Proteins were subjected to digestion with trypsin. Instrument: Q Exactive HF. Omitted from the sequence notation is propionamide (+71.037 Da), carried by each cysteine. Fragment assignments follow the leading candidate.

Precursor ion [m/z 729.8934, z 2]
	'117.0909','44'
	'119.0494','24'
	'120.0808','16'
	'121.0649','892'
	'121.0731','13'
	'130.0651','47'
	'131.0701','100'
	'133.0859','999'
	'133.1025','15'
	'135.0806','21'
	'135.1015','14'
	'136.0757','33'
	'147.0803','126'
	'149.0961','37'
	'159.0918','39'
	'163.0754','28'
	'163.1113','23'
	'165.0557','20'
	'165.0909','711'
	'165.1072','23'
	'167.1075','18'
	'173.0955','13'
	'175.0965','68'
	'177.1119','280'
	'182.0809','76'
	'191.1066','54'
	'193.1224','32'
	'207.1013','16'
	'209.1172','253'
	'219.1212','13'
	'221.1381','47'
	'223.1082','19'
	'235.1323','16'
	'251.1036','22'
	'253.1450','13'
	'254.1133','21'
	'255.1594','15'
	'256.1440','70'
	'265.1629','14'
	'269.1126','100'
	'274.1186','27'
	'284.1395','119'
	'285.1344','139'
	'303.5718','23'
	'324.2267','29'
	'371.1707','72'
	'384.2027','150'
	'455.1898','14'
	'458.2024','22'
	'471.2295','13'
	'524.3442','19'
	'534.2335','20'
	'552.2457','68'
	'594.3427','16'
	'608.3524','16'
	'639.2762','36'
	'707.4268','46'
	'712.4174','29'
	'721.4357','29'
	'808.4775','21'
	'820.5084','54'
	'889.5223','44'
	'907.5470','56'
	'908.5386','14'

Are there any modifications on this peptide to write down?
No, none to report.

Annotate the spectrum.
182.08 y1 | 269.11 y2 | 455.19 y3 | 552.25 y4 | 639.28 y5 | 285.13 b2 | 384.20 b3 | 594.34 b5 | 707.43 b6 | 820.51 b7 | 907.55 b8 | 251.10 y2-18 | 534.23 y4-18 | 889.52 b8-18 | 120.08 imm F | 136.08 imm Y | 159.09 imm W

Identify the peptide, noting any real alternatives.
FHVPLLLSPWSY - very high, 99%

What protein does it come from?
5-hydroxyisourate hydrolase (URAH, A0A3Q1MKT2), residues 270 to 281.

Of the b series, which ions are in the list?
b2, b3, b5, b6, b7 and b8.

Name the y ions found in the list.
y1, y2, y3, y4 and y5.